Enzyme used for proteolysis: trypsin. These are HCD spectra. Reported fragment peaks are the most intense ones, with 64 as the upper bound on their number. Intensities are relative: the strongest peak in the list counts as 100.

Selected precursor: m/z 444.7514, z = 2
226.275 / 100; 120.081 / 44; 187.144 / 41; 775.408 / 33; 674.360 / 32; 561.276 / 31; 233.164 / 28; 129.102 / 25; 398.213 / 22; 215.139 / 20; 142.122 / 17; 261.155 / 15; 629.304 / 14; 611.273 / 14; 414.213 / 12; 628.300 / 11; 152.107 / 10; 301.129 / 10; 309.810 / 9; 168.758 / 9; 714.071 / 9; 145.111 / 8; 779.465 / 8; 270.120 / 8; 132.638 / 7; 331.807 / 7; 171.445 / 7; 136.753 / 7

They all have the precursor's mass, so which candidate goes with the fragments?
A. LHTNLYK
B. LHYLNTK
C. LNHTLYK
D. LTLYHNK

Which one? D, LTLYHNK.

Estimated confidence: 99%
What each peak is: {"129.102": "y1-H2O", "187.144": "a2", "215.139": "b2", "261.155": "y2", "398.213": "y3", "414.213": "internal LYH", "561.276": "y4", "674.360": "y5", "775.408": "y6"}